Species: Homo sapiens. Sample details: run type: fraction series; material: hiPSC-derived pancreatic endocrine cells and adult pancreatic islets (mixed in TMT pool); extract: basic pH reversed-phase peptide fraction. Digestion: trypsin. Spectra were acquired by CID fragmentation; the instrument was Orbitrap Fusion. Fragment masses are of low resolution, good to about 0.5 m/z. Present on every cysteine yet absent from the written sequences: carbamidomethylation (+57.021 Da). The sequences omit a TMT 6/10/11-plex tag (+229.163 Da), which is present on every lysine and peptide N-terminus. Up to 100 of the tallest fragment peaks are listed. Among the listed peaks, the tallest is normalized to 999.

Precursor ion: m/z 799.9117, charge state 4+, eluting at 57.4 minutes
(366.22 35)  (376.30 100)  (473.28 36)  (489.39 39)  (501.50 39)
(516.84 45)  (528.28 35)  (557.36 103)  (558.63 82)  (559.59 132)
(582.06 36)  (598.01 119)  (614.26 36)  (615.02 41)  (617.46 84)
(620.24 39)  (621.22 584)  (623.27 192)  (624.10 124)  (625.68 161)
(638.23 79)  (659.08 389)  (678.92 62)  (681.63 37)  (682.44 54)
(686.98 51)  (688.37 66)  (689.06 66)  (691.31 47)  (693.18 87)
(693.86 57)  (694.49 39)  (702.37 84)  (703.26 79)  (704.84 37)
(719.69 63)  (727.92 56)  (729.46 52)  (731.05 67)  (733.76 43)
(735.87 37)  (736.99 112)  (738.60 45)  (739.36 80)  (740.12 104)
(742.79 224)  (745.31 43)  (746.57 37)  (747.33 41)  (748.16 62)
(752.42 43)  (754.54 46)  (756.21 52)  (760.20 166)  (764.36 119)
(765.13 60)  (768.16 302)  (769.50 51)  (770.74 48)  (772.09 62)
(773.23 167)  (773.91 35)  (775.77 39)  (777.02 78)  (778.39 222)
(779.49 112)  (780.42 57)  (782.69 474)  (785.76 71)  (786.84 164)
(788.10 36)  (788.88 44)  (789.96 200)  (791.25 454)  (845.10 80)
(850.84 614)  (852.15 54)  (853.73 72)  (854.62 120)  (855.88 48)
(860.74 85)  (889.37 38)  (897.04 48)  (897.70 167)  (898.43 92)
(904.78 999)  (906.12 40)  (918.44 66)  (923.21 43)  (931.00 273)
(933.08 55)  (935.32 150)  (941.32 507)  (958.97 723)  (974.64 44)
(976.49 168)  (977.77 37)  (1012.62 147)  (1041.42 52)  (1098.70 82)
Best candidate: DSHSSEEDEASSQTDLSQTISKK (90%)
Calculated monoisotopic mass: 3195.5988 Da
Intensity explained: 18%
Peak assignments: 376.30 = y1 | 623.27 = b9^2 | 625.68 = y7^2 | 659.08 = b10^2 | 702.37 = b11^2 | 736.99 = b12-18^2 | 789.96 = y10^2 | 860.74 = b14^2 | 897.70 = y12^2 | 941.32 = y13^2 or b22^3 | 976.49 = y14^2 | 1098.70 = y16^2